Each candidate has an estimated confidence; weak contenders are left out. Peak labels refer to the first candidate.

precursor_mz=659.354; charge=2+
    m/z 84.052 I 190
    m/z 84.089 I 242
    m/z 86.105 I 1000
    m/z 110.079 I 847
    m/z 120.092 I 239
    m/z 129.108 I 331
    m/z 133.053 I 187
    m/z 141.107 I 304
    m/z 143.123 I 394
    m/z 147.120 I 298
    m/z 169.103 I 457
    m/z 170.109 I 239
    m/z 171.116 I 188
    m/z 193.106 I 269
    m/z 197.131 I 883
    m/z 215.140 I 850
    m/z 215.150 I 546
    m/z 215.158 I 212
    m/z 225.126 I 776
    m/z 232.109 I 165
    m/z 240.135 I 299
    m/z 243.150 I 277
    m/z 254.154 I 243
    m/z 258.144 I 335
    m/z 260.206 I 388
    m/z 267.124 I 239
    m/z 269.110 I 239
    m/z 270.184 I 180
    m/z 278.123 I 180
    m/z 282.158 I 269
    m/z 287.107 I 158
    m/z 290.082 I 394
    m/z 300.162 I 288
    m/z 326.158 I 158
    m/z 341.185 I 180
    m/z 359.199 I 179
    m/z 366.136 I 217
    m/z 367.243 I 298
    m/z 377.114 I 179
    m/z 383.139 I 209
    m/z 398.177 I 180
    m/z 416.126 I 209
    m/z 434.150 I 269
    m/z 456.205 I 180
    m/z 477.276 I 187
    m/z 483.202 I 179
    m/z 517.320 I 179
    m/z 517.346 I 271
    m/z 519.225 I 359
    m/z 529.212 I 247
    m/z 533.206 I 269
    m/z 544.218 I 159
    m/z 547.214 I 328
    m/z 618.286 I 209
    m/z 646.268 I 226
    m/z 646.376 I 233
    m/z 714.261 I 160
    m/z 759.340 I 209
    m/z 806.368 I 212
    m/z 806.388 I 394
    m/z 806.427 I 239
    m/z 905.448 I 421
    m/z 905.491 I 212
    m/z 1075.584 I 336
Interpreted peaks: y1-H2O 129.108, y1 147.120, a2 215.140, b2-H2O 225.126, y2 260.206, b3-H2O 282.158, b3 300.162, y5 517.346, y6 646.376, y7 806.427, y8 905.491, y10 1075.584
Top candidate: EIGIVC(cam)ESGIIK (confidence 0.99)
Formula: C57H100N14O19S | Share of listed intensity explained: 23% | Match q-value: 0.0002 | Order taken from the database: E1-I2, S8-I10

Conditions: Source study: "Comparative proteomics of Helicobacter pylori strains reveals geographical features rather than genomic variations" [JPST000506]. Conditions of this sample: organism: Helicobacter pylori. Digestion protease: trypsin.